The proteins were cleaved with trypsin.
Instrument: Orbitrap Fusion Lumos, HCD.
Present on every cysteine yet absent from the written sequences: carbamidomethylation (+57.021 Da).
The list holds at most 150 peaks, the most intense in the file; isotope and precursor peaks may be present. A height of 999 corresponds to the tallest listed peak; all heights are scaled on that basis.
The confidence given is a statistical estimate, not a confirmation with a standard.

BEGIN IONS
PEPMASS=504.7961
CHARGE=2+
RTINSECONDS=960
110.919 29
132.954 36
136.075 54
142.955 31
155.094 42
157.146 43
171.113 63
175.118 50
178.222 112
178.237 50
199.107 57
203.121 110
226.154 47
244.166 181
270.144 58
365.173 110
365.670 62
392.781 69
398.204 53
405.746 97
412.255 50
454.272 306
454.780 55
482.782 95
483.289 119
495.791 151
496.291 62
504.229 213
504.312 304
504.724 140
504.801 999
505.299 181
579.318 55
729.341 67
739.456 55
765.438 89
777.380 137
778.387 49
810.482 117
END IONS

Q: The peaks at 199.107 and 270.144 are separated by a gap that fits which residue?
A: The spacing of 71.037 matches alanine (A), whose residue mass is 71.037.

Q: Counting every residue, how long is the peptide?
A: Residue count: 10.

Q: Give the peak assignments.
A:
mz,ion
244.17,y2
412.26,y4
483.29,y5
739.46,y7
810.48,y8
405.75,y8 2+
454.27,y9 2+
199.11,b2
270.14,b3
398.20,b4
226.15,y2-H2O
579.32,b6-H2O
171.11,a2
495.79,precursor-H2O 2+
496.29,PAQKA internal

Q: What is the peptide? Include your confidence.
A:
#1 TPAQKAPAPK (prob. 0.99)

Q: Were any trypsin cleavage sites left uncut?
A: 1; cleavage was missed after K5.

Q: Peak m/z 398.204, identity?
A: That's b4 at m/z 398.204, in other words the first 4 residues (TPAQ), charge 1+.

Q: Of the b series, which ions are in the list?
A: b2, b3 and b4.

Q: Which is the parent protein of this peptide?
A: Large ribosomal subunit protein eL14 (Rpl14, Q9CR57), residues 202 to 211; it is shared, with other genes numbering 1.